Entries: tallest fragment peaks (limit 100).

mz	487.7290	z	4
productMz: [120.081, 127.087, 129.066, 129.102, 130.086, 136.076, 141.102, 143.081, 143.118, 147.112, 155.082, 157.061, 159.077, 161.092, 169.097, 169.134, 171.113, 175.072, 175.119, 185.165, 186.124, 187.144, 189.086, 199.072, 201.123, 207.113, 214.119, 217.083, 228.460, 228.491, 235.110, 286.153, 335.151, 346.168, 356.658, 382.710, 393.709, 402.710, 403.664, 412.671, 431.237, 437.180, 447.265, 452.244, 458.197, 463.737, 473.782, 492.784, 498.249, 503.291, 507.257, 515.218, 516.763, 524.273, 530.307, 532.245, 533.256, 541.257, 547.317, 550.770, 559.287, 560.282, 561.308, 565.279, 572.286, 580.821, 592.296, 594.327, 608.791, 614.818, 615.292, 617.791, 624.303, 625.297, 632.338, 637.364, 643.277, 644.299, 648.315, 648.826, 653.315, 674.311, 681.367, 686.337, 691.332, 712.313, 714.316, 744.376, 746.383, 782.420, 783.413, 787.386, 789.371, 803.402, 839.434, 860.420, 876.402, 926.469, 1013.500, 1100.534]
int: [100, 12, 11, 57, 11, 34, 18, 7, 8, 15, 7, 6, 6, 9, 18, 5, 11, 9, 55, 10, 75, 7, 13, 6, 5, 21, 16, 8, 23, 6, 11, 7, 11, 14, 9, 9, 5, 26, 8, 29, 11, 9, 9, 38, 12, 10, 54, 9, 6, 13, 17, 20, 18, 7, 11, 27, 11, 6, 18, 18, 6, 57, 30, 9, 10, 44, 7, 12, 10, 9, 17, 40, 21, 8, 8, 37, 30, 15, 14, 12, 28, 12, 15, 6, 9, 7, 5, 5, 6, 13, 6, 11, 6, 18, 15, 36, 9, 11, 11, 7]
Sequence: ARDDGQADSEVLGECARR
Confidence in the match: near certain
Mods: none; Monoisotopic mass: 1946.8865 Da; Intensity explained: 24%; Bonds covered: 10 of 17; Neutral mass: 1946.887 Da
Annotation: 175.119: y_1 | 346.168: y_6++ | 393.709: y_7-H2O++ | 402.710: y_7++ | 452.244: y_8++ | 458.197: b_4 | 515.218: b_5 | 516.763: y_9++ | 560.282: y_10++ | 608.791: y_11-H2O++ | 617.791: y_11++ | 643.277: b_6 | 644.299: y_12-H2O++ | 653.315: y_12++ | 674.311: y_6-NH3 | 691.332: y_6 | 714.316: b_7 | 787.386: y_7-NH3
Another precursor seems to contribute: NVFSSSGTSFSGRK (3+), giving 147.112: y_1 | 214.119: b_2 | 447.265: y_4 | 681.367: y_6 | 839.434: y_8 | 926.469: y_9 | 1013.500: y_10 | 1100.534: y_11

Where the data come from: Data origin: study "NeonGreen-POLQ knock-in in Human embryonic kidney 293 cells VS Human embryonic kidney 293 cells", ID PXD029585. The sample under study is from Homo sapiens. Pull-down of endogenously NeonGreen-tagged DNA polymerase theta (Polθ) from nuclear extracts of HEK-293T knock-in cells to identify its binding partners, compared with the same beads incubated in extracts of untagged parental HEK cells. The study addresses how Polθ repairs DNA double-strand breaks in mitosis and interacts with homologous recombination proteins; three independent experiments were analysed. Sample details: strain: HEK-293T; material: nuclear extract; extract: mNeonGreen-Trap immunoprecipitation. Protease for the digest: trypsin. Fragmentation by HCD; spectra measured on Orbitrap Exploris 480.